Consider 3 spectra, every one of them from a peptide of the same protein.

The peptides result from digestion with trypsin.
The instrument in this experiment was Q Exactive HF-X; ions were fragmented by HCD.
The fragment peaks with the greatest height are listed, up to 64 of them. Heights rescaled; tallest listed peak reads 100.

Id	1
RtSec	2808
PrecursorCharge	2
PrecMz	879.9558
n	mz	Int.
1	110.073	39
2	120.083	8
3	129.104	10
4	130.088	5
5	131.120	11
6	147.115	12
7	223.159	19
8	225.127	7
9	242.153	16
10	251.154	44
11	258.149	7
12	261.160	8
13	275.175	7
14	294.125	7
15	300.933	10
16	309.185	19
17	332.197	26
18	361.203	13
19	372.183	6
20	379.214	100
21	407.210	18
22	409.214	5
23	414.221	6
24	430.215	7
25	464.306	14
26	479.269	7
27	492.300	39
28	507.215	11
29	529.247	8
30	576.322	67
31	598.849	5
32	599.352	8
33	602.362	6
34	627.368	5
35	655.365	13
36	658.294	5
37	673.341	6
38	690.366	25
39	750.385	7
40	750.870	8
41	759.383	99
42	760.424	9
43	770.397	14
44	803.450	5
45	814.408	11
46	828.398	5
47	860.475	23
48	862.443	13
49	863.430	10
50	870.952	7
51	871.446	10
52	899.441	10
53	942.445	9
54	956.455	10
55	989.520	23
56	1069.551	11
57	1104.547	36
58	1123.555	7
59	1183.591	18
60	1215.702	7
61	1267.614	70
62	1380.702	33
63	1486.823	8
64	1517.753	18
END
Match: LQHLYDEGINPFGQK (prob. 0.99)
Peaks accounted for: {"b3": 379.214, "y13²⁺": 759.383, "y11": 1267.614, "y5": 576.322, "internal HL": 251.154, "immonium H": 110.073, "b4": 492.300, "y10": 1104.547, "y12": 1380.702, "y3": 332.197, "y6": 690.366, "y9": 989.520, "y8": 860.475, "internal HL-CO": 223.159, "b10": 1183.591, "y13": 1517.753, "b2": 242.153, "a4": 464.306, "b6": 770.397, "b3-H2O": 361.203, "b5": 655.365, "y1": 147.115, "y14-H2O²⁺": 814.408, "b9": 1069.551, "y1-H2O": 129.104, "precursor-NH3²⁺": 871.446, "b7": 899.441, "b8": 956.455, "internal HLYD": 529.247, "immonium F": 120.083, "y13-NH3²⁺": 750.870, "internal PFGQ": 430.215, "y13-H2O²⁺": 750.385, "y2": 275.175, "b2-NH3": 225.127, "y4": 479.269, "precursor-H2O²⁺": 870.952, "y2-NH3": 258.149, "internal HLY": 414.221, "y6-NH3": 673.341, "y7": 803.450, "a5": 627.368, "y1-NH3": 130.088}

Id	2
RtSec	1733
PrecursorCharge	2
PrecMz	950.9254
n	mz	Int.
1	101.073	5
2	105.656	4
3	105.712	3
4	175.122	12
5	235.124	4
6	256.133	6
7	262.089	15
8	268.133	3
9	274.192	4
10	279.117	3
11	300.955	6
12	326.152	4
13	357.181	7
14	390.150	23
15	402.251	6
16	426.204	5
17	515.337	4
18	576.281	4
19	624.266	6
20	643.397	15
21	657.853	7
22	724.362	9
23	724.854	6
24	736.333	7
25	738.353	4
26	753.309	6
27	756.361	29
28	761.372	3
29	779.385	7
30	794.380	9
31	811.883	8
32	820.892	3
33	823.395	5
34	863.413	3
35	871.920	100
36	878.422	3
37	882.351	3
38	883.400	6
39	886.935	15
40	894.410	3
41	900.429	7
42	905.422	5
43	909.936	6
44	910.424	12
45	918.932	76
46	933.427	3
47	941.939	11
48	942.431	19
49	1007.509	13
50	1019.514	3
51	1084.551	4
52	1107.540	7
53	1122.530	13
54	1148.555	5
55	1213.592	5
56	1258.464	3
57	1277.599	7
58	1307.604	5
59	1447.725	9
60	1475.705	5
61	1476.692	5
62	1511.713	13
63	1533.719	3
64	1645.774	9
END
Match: M[Oxidation]NQPHEEM[Oxidation]NDQLQVR (prob. 0.90)
Peaks accounted for: {"precursor-CH4SO²⁺": 918.932, "y12²⁺": 756.361, "b3": 390.150, "y5": 643.397, "b2": 262.089, "y12": 1511.713, "y1": 175.122, "y12-CH4SO²⁺": 724.362, "y13-NH3²⁺": 811.883, "y10": 1277.599, "internal DQL": 357.181, "b6": 753.309, "y3": 402.251, "b5": 624.266, "y9": 1148.555, "y10-CH4SO": 1213.592, "immonium Q": 101.073, "b3-CH4SO": 326.152, "y4": 515.337, "y9-CH4SO": 1084.551, "y2": 274.192, "y8": 1019.514, "b10": 1258.464, "b7": 882.351}

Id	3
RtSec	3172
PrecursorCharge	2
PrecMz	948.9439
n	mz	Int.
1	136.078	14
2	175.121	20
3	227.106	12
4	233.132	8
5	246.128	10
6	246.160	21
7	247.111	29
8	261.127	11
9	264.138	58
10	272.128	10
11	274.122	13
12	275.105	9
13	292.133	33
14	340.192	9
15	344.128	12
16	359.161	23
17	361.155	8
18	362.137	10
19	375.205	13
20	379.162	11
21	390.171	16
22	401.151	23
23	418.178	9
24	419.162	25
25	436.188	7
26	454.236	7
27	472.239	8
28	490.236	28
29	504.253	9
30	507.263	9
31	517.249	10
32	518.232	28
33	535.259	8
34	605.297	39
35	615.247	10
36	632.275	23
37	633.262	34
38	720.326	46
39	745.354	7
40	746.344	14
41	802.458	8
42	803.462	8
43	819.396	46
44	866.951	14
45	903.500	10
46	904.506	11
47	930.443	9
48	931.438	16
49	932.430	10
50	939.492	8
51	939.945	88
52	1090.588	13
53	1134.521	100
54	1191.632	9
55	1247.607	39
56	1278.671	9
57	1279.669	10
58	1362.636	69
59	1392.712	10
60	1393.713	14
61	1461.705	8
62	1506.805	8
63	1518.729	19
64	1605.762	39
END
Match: QYSGVDLWEVDTEEAR (prob. 0.90)
Peaks accounted for: {"y9": 1134.521, "precursor-H2O²⁺": 939.945, "y11": 1362.636, "a2": 264.138, "y6": 720.326, "y7": 819.396, "y10": 1247.607, "y5": 605.297, "y14": 1605.762, "b6-NH3": 633.262, "b2": 292.133, "b5-NH3": 518.232, "b4-NH3": 419.162, "b6-H2O": 632.275, "internal SGVD": 359.161, "y2": 246.160, "y1": 175.121, "y13": 1518.729, "b8-H2O": 931.438, "b7-NH3": 746.344, "immonium Y": 136.078, "y3": 375.205, "b2-H2O": 274.122, "b3-NH3": 362.137, "b5-H2O": 517.249, "internal GVD": 272.128, "b8-NH3": 932.430, "y4": 504.253, "b4-H2O": 418.178, "b2-NH3": 275.105, "a5": 507.263, "y12": 1461.705, "b5": 535.259, "b3-H2O": 361.155, "b4": 436.188, "b7-H2O": 745.354}

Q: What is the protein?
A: Lysine--tRNA ligase (lysS, A0A291BXU3, Brochothrix thermosphacta).

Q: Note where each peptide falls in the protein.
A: MNQPHEEMNDQLQVR (10-24), LQHLYDEGINPFGQK (28-42), QYSGVDLWEVDTEEAR (337-352).

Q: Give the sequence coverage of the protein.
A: 46 of 506 residues, which is 9%.